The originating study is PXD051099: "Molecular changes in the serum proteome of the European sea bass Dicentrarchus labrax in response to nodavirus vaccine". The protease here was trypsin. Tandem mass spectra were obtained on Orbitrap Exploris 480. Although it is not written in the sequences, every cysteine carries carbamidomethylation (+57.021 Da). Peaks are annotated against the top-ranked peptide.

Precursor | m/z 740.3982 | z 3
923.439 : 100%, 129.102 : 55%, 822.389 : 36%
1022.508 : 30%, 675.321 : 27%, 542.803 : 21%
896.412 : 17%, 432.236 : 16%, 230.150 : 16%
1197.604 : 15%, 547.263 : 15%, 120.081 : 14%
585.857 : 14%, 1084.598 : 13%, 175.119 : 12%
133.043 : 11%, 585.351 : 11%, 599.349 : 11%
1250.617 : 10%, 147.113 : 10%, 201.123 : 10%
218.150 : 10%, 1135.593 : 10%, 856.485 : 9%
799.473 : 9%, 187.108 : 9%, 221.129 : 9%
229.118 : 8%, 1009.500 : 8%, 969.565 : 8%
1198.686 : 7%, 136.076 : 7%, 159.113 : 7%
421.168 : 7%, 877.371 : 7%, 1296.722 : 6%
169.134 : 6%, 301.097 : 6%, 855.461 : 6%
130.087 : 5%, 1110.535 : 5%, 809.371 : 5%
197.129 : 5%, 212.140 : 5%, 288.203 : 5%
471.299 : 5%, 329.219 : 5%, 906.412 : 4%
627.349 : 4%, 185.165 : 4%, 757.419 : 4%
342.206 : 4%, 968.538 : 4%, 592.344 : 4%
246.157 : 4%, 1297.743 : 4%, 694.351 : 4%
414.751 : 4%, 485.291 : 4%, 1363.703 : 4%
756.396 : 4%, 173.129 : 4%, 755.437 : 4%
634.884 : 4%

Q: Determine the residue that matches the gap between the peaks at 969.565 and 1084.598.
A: The match is aspartate (D): gap 115.033, residue mass 115.027.

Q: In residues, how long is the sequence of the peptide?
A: 19 residues long.

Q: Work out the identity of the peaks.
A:
175.12 → y1+ +R
246.16 → y2+ +A
432.24 → y3+ +W
547.26 → y4+ +D
675.32 → y5+ +Q
822.39 → y6+ +F
923.44 → y7+ +T
1022.51 → y8+ +V
1135.59 → y9+ +L
1250.62 → y10+ +D
1363.70 → y11+ +L
230.15 → b2+ +TK
329.22 → b3+ +V
757.42 → b7+
856.49 → b8+ +V
969.57 → b9+ +L
485.29 → b9++
1084.60 → b10+ +D
542.80 → b10++
599.35 → b11++ +L
906.41 → y7-NH3+
212.14 → b2-H2O+
173.13 → int. VT-CO
201.12 → int. VT
229.12 → int. LD
120.08 → immonium F

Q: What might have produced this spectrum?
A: TKVNKEGVLDLVTFQDWAR
Confidence: very high
Also possible: none found

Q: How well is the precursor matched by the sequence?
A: m/z (calc) = 740.3988; error = -0.8 ppm.

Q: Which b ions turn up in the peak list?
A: b2, b3, b7, b8, b9, b10 and b11.

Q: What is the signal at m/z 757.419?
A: The peak at m/z 757.419 is assigned to b7+, which represents the first 7 residues (TKVNKEG), charge 1+.